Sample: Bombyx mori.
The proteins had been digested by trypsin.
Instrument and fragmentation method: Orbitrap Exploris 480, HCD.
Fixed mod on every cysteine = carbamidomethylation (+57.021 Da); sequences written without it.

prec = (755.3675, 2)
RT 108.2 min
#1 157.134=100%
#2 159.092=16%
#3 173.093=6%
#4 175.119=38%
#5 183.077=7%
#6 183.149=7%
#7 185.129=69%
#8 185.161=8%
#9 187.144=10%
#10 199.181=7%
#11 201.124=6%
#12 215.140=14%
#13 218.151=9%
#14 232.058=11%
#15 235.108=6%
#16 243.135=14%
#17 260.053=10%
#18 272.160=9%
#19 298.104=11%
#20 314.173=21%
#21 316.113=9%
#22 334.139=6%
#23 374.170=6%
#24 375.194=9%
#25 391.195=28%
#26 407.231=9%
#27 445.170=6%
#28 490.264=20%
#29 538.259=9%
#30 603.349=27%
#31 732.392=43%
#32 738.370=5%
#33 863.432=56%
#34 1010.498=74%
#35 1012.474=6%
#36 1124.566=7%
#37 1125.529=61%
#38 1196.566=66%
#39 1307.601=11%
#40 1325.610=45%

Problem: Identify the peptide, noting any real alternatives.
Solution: ALEADFMELVSER, very high, 99%

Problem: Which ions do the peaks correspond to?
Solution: 175.119 (y1), 391.195 (y3), 490.264 (y4), 603.349 (y5), 732.392 (y6), 863.432 (y7), 1010.498 (y8), 1125.529 (y9), 1196.566 (y10), 1325.610 (y11), 185.129 (b2), 314.173 (b3), 374.170 (y3-NH3), 1307.601 (y11-H2O), 157.134 (a2), 215.140 (int LE-CO), 243.135 (int LE), 298.104 (int EAD-H2O), 316.113 (int EAD), 334.139 (int ADF)